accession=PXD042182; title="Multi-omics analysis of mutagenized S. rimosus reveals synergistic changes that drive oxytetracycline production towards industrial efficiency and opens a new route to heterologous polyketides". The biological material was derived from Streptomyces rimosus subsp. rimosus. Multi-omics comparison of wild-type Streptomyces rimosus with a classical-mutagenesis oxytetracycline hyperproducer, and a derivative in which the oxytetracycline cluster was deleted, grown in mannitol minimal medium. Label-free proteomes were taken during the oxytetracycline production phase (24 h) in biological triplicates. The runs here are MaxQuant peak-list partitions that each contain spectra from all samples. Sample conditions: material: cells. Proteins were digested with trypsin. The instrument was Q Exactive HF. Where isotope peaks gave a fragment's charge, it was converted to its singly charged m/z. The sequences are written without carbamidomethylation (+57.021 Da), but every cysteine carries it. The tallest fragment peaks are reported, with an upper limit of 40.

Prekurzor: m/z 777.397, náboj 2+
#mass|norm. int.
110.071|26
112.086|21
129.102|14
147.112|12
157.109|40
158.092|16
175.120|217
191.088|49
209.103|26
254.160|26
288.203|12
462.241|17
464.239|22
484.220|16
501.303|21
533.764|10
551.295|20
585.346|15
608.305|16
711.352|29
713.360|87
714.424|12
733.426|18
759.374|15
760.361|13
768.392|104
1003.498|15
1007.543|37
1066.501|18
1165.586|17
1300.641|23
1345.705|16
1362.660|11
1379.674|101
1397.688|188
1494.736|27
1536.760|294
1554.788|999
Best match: RPPAEVGAACGVVDR
Estimated confidence: 90%
Mods: only the fixed ones
Elemental formula: C64H108N22O21S
Theoretical neutral mass: 1552.7780 Da
Share of listed intensity explained: 32%
Bonds covered: 6 of 14
Organism: Streptomyces rimosus
Order not fixed by the main ion series: P3-E5, V6-G11, V13-D14
Assigned peaks:
  112.086 immonium R-NH3
  157.109 y1-H2O
  158.092 y1-NH3
  175.120 y1
  254.160 b2
  533.764 b11++
  551.295 b5
  768.392 precursor-H2O++
  1003.498 y10
  1066.501 b11
  1165.586 b12
  1300.641 y13
  1362.660 b14-NH3
  1379.674 b14
  1397.688 y14